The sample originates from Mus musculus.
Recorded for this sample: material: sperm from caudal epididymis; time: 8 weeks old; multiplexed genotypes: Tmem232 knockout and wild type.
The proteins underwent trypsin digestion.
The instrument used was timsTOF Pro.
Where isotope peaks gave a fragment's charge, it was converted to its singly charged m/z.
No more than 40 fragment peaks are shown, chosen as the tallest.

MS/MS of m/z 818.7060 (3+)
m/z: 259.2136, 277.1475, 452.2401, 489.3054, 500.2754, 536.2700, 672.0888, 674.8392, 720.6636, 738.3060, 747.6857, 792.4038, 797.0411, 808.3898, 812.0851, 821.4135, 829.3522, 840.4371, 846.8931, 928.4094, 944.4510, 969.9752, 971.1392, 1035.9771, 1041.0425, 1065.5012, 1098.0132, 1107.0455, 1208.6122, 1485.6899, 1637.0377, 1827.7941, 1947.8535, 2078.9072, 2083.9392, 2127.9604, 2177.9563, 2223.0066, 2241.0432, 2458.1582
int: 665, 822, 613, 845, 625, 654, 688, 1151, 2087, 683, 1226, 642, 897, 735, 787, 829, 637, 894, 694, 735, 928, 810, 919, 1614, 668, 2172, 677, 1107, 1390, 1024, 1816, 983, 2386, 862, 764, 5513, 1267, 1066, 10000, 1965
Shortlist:
1. LYVMEMSDHPGEHELGEPEVR, strong
Calculated monoisotopic mass: 2453.0991 Da | Mass error: -1.2 ppm | Explained intensity: 13% | Bonds covered: 6 of 20 | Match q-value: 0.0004 | Protein: Probable carboxypeptidase X1 (Cpxm1, Q9Z100) | Residues: 323-343 | Organism: Mus musculus | Observed mass: 2453.096 Da
Matched peaks: 500.2754 is y4, 674.8392 is y12(2+), 1485.6899 is y13, 1947.8535 is y17, 2078.9072 is y18, 2177.9563 is y19